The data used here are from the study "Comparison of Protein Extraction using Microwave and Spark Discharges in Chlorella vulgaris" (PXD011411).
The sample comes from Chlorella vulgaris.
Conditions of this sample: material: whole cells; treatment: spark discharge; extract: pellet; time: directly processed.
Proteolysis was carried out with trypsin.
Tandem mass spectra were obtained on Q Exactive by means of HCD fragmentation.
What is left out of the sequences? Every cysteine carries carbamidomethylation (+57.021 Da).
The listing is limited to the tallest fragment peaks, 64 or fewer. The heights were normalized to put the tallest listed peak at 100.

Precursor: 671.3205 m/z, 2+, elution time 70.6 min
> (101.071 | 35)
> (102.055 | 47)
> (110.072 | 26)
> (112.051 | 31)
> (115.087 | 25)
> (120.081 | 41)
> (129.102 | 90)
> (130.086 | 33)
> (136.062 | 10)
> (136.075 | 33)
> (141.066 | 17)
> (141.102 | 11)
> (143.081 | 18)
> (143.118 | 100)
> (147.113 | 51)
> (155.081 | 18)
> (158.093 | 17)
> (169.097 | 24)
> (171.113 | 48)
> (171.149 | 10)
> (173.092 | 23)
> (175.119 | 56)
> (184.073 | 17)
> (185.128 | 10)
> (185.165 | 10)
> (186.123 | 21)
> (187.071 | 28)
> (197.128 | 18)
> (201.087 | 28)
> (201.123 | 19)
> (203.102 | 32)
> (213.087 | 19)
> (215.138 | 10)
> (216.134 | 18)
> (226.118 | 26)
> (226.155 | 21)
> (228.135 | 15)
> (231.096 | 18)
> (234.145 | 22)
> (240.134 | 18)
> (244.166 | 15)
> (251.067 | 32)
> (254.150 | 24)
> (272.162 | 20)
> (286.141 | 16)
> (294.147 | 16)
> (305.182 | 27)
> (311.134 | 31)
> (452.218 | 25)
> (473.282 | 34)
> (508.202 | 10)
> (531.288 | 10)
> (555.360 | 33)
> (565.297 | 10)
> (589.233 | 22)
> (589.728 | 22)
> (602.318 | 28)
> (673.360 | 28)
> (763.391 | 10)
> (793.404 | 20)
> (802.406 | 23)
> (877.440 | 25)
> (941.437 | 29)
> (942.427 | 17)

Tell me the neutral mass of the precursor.
1340.626 Da [(m/z − 1.00728) × 2].

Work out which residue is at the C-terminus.
The residue is lysine (K).

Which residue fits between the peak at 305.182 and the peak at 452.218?
A gap of 147.036 fits methionine (M) with oxidation, residue mass 147.035.

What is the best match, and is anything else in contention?
#1 GLTENDFIM[+15.9949]ASK (very high)

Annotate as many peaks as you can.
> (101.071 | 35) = none
> (102.055 | 47) = imm E
> (110.072 | 26) = none
> (112.051 | 31) = none
> (115.087 | 25) = none
> (120.081 | 41) = imm F
> (129.102 | 90) = y1-H2O
> (130.086 | 33) = y1-NH3
> (136.062 | 10) = none
> (136.075 | 33) = none
> (141.066 | 17) = none
> (141.102 | 11) = none
> (143.081 | 18) = none
> (143.118 | 100) = a2
> (147.113 | 51) = y1
> (155.081 | 18) = none
> (158.093 | 17) = none
> (169.097 | 24) = none
> (171.113 | 48) = b2
> (171.149 | 10) = none
> (173.092 | 23) = none
> (175.119 | 56) = none
> (184.073 | 17) = none
> (185.128 | 10) = none
> (185.165 | 10) = none
> (186.123 | 21) = none
> (187.071 | 28) = none
> (197.128 | 18) = none
> (201.087 | 28) = none
> (201.123 | 19) = none
> (203.102 | 32) = none
> (213.087 | 19) = none
> (215.138 | 10) = none
> (216.134 | 18) = y2-H2O
> (226.118 | 26) = none
> (226.155 | 21) = none
> (228.135 | 15) = none
> (231.096 | 18) = none
> (234.145 | 22) = y2
> (240.134 | 18) = none
> (244.166 | 15) = a3
> (251.067 | 32) = none
> (254.150 | 24) = b3-H2O
> (272.162 | 20) = b3
> (286.141 | 16) = none
> (294.147 | 16) = none
> (305.182 | 27) = y3
> (311.134 | 31) = none
> (452.218 | 25) = y4
> (473.282 | 34) = none
> (508.202 | 10) = none
> (531.288 | 10) = none
> (555.360 | 33) = none
> (565.297 | 10) = y5
> (589.233 | 22) = none
> (589.728 | 22) = none
> (602.318 | 28) = none
> (673.360 | 28) = none
> (763.391 | 10) = none
> (793.404 | 20) = none
> (802.406 | 23) = none
> (877.440 | 25) = y8-CH4SO
> (941.437 | 29) = y8
> (942.427 | 17) = none

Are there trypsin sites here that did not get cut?
Zero missed sites.

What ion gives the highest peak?
m/z 143.118 is identified as a2, representing the first 2 residues (GL), charge 1+, minus CO.

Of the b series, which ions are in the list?
b2 and b3.

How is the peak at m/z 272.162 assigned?
m/z 272.162 is b3: the first 3 residues (GLT), charge 1+.